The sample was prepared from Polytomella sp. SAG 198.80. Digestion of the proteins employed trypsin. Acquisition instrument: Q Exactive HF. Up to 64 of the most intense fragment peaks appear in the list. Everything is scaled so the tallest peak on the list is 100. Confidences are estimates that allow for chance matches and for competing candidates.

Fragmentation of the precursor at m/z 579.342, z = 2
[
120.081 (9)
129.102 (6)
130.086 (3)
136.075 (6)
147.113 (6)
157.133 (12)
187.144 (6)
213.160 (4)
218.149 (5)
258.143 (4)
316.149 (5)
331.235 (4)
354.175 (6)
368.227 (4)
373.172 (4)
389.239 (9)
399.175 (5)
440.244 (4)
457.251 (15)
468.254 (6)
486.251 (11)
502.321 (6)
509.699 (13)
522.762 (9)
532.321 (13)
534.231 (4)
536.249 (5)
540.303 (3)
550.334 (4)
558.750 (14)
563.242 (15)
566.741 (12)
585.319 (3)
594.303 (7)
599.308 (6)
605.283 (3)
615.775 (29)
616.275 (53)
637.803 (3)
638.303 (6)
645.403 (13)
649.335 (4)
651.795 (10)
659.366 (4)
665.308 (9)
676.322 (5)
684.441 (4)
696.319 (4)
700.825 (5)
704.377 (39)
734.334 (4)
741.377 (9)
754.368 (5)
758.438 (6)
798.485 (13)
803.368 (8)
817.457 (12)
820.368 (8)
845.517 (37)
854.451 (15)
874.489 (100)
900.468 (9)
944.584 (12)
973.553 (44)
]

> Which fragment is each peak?
m/z 129.102: y1-18
m/z 130.086: y1-17
m/z 147.113: y1
m/z 157.133: a2
m/z 258.143: y2-18
m/z 316.149: ISD internal
m/z 373.172: GISD internal
m/z 389.239: y3
m/z 502.321: y4
m/z 704.377: y6
m/z 817.457: y7
m/z 874.489: y8
m/z 973.553: y9

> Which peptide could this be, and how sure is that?
ALVGISDLLEK
Confidence: 99%

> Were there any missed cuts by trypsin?
Zero.